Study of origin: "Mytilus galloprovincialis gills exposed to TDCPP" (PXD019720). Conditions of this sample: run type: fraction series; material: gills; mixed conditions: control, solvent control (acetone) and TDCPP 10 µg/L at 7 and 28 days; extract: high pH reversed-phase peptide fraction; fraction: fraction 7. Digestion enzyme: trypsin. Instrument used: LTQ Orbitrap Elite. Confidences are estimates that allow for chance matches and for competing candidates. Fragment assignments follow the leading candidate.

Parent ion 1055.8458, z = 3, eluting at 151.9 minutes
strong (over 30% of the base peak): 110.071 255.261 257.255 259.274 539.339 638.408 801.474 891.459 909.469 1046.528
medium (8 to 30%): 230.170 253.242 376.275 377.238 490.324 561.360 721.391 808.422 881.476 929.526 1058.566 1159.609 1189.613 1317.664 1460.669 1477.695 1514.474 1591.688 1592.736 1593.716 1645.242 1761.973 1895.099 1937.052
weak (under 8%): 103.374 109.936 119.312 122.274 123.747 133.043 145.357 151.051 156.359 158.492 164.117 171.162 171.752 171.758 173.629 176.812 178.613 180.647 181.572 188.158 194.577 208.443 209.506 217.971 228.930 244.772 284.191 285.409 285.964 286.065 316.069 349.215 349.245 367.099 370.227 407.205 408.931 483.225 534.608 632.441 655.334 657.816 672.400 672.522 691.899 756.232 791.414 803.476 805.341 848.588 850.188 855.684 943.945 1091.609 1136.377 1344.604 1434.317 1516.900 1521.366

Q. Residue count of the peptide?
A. 23 amino acid residues.

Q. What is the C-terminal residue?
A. K, that is, lysine.

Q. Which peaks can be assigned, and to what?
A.
imm. H	110.071
imm. C(cam)	133.043
whole tag	230.170
a1	349.245
y1	376.275
b1	377.238
b2	490.324
y2	539.339
b3	561.360
y3	638.408
b4	721.391
y4	801.474
b5	808.422
a6	881.476
b6-H2O	891.459
b6	909.469
y5	929.526
b7	1046.528
y6	1058.566
b8	1159.609
y7	1189.613
y8	1317.664
y9-NH3	1460.669
y9	1477.695
y10	1592.736

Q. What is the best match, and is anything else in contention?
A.
* (tmt)-FLAC(cam)STHLGSGNVDC(cam)QMEQYVYK(tmt): high, 99%

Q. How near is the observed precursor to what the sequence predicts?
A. Referenced to the computed m/z of 1055.8451, the error is +0.7 ppm.

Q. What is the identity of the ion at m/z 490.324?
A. m/z 490.324 represents b2, namely the first 2 residues (FL), charge 1+.